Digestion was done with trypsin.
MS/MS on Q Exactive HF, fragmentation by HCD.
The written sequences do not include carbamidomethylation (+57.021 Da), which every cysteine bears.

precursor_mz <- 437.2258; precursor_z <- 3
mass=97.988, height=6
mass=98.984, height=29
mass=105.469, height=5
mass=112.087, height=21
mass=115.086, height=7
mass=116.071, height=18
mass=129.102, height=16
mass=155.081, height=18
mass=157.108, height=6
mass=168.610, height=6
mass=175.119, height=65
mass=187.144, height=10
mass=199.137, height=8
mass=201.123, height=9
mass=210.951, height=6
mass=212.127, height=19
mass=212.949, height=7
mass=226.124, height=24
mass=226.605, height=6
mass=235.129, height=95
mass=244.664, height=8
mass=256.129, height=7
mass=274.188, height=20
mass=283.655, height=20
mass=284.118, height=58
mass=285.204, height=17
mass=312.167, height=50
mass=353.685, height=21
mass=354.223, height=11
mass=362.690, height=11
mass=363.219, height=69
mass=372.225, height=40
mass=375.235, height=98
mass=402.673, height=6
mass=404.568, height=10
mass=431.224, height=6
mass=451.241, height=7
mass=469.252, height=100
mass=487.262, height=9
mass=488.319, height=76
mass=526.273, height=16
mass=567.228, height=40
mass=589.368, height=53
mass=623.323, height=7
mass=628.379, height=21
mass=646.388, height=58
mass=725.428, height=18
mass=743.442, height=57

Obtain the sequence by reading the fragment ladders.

The uncharged mass of the precursor at m/z 437.2258 (3+) is 1308.656 Da.

y series, C-terminal end first, starting from the mass of water plus a proton (19.018):
y1 175.119: +156.101 = R
y2 274.188: +99.069 = V
y3 375.235: +101.047 = T
y4 488.319: +113.084 = L/I
y5 589.368: +101.049 = T
y6 646.388: +57.020 = G
y7 743.442: +97.054 = P
Delta mass, final y ion to intact peptide (MH+): 566.22 = a gap, not read here

The b series goes from the N-terminus, and its starting value is a proton (1.007):
b2 285.204: +284.197 = possibly K + R (order not shown)
b 567.228: +282.024 = a gap, not read here

That gives [284.197][282.024]PGTLTVR; these steps do not settle the rest. Any L could be I.

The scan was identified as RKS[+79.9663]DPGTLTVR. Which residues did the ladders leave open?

RK accounts for the 284.197 gap (calc. 284.196).
S[+79.9663]D accounts for the 282.024 gap (calc. 282.025).
Calculated mass 1308.655 Da; observed 1308.656 Da.

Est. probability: 99%
Fragment ions: 175.119 (y1); 274.188 (y2); 375.235 (y3); 488.319 (y4); 244.664 (y4++); 589.368 (y5); 646.388 (y6); 743.442 (y7); 372.225 (y7++); 285.204 (b2); 226.605 (b3++); 567.228 (b4); 284.118 (b4++); 157.108 (y1-H2O); 628.379 (y6-H2O); 725.428 (y7-H2O); 363.219 (y7-H2O++); 354.223 (b3-H3PO4); 469.252 (b4-H3PO4); 235.129 (b4-H3PO4++); 283.655 (b5-H3PO4++); 623.323 (b6-H3PO4); 312.167 (b6-H3PO4++); 362.690 (b7-H3PO4++); 402.673 (b7-H2O++); 404.568 (precursor-H3PO4+++); 431.224 (precursor-H2O+++); 155.081 (PG internal); 201.123 (TV internal); 256.129 (PGT internal); 112.087 (R-NH3 immonium)